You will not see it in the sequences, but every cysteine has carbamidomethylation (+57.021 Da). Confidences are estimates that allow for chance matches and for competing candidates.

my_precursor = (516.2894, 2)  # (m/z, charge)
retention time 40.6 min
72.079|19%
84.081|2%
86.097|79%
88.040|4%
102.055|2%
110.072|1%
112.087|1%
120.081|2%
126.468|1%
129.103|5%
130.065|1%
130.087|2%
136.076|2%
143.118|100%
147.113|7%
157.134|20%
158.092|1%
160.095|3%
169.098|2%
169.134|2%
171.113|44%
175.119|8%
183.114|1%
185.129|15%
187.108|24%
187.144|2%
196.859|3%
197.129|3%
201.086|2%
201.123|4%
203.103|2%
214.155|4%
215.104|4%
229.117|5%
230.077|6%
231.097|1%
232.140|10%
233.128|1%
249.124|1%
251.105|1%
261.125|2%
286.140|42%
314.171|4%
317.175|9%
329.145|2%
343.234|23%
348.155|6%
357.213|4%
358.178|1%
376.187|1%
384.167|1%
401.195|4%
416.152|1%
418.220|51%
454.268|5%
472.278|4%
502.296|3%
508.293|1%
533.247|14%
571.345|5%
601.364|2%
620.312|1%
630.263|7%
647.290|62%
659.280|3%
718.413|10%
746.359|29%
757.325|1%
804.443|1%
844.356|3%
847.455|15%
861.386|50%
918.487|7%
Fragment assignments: L/I immonium at 86.097, y3 at 343.234, a2 at 157.134, V immonium at 72.079, b2 at 185.129, y7 at 847.455, y6 at 718.413, y8 at 918.487, y1 at 147.113, internal-AEF at 348.155, y5 at 571.345, y1-H2O at 129.103, y4-H2O at 454.268, y4 at 472.278, b3 at 314.171, y1-NH3 at 130.087, K-NH3 immonium at 84.081, F immonium at 120.081, E immonium at 102.055, internal-EFV at 376.187, internal-EFV-H2O at 358.178
Best hit: LAEFVEPVK (strong)
Chemical formula: C49H78N10O14 | Theoretical neutral mass: 1030.5699 Da | Explained intensity: 30% | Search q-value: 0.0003 | From protein: Importin N-terminal domain-containing protein (SMACR_03497, A0A8S8ZF36) | Species: Sordaria macrospora | Stretches of unproven order: P7-V8
Likely co-fragmented peptide: GLDVNDWGR, 2+, precursor 516.25. Ions: b2 at 171.113, y1 at 175.119, y2 at 232.140, b3 at 286.140, y3 at 418.220, y4 at 533.247, y5 at 647.290, y6 at 746.359, y7 at 861.386

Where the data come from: Material from Sordaria macrospora was analysed. The sample: strain: R19027 (wild type); genotype: wild type; genome: PRJNA391581; material: mycelium; time: 7 days; medium: BMM liquid medium; method: trypsin digestion, pH 8. Protein digestion was performed with trypsin.